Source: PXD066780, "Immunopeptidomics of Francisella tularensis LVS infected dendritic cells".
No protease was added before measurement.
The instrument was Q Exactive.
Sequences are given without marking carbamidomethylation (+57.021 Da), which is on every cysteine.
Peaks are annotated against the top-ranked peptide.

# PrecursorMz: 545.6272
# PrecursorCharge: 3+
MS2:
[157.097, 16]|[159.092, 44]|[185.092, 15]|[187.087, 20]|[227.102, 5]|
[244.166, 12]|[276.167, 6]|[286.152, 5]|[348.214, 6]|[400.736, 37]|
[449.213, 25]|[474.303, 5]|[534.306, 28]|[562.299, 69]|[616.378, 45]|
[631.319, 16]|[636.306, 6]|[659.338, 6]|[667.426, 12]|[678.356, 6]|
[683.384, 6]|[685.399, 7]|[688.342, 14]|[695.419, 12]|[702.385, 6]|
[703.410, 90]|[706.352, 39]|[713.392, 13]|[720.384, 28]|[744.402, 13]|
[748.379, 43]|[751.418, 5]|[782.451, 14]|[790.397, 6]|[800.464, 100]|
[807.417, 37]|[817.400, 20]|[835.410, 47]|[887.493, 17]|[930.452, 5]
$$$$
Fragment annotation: 474.303 (y4), 616.378 (y6 +AA), 703.410 (y7 +S), 800.464 (y8 +P), 400.736 (y8++), 887.493 (y9 +S), 286.152 (b2 +RE), 449.213 (b3 +Y), 562.299 (b4 +L), 748.379 (b5 +W), 835.410 (b6 +S), 659.338 (b11++), 685.399 (y7-H2O), 782.451 (y8-H2O), 817.400 (b6-H2O), 534.306 (a4), 720.384 (a5), 807.417 (a6), 157.097 (int. SP-CO), 185.092 (int. SP), 159.092 (imm(W))
Likeliest peptide: REYLWSPSAARLVS - 99%
Precursor mass error: +1.3 ppm; Matched intensity: 77%; Bond coverage: 9 of 13; Protein match: Neuropilin-2 (Nrp2, O35375); Position in protein: 456-469; Species: Mus musculus